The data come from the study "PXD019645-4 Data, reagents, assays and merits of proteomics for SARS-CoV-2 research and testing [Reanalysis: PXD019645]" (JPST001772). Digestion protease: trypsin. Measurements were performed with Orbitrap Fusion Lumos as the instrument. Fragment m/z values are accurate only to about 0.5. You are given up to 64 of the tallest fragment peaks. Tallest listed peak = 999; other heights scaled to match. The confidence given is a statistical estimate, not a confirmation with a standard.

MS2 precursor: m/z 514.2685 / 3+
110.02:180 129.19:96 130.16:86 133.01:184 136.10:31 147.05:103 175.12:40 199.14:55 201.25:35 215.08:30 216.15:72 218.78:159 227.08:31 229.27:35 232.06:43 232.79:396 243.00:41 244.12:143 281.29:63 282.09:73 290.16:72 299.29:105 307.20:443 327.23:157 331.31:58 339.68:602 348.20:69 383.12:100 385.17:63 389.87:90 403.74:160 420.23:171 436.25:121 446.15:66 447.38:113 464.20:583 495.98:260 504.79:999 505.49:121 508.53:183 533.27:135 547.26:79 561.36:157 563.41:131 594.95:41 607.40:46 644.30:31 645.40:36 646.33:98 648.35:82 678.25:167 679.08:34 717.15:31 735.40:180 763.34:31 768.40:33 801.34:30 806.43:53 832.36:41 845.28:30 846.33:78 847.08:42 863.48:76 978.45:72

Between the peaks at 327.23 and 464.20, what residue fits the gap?
Here the gap is 136.97, a match for histidine (H) with its residue mass of 137.06.

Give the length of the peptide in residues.
It contains 13 residues.

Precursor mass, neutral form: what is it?
The calculation (m/z − 1.00728) × 3 returns 1539.784 Da.

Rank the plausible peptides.
1. RGIHVDQSDLLC[Carbamidomethyl]K [0.99]

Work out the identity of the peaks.
147.05 y1 +K | 307.20 y2 +C[Carbamidomethyl] | 420.23 y3 +L | 533.27 y4 +L | 648.35 y5 +D | 735.40 y6 +S | 863.48 y7 +Q | 978.45 y8 +D | 327.23 b3 +RGI | 464.20 b4 +H | 232.79 b4(2+) | 563.41 b5 +V | 678.25 b6 +D | 339.68 b6(2+) | 806.43 b7 +Q | 403.74 b7(2+) | 447.38 b8(2+) +S | 504.79 b9(2+) +D | 561.36 b10(2+) +L | 290.16 y2-17 | 495.98 b9-18(2+) | 299.29 a3 | 436.25 a4 | 129.19 a1 or y1-18 | 508.53 precursor-18(3+) | 110.02 Imm-H | 679.08 b6+i

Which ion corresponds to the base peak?
m/z 504.79: b9(2+), the first 9 residues (RGIHVDQSD), charge 2+.

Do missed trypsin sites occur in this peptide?
1, namely after R1.